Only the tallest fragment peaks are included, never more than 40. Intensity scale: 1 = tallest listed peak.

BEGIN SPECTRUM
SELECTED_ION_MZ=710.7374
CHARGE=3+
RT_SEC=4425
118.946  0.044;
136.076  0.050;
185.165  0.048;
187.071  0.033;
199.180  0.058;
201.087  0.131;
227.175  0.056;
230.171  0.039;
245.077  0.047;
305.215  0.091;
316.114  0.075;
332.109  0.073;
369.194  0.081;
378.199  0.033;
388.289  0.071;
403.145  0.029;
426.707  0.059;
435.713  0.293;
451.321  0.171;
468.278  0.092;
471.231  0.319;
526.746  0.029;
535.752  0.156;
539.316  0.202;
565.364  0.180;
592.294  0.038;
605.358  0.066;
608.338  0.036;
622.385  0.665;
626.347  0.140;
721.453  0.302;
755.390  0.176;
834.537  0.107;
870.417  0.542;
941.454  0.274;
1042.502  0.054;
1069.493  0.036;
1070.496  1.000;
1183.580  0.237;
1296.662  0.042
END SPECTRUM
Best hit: [+304.2071]-YASEDAELLLVGNK[+304.2071] 99%
Theoretical neutral mass: 2129.1865 Da; Mass error: +1.8 ppm; Explained intensity: 80%; Protein: Ras-related protein Rab-12 (RAB12, Q6IQ22); Residues: 143-156; Organism: Homo sapiens; Neutral mass: 2129.190 Da; Stretches of unproven order: none
Peaks accounted for:
136.076  Imm-Y
187.071  int. DA
199.180  int. LL-CO
201.087  int. AE
227.175  int. LL
245.077  int. ED
305.215  intact tag
316.114  int. EDA
332.109  int. SED
403.145  int. ASED
451.321  y1
468.278  b1
539.316  b2
565.364  y2
605.358  y3-NH3
608.338  b3-H2O
622.385  y3
626.347  b3
721.453  y4
755.390  b4
834.537  y5
870.417  b5
941.454  b6
1042.502  a7
1070.496  b7
1183.580  b8
1296.662  b9

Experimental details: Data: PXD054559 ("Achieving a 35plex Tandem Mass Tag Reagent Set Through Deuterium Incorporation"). Sample origin: Homo sapiens. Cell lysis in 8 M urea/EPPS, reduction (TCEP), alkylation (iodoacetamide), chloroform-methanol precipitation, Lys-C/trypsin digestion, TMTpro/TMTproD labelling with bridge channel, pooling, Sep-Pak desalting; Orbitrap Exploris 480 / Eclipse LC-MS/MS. Sample conditions: material: cells. The digestion used trypsin. Dissociation method: HCD.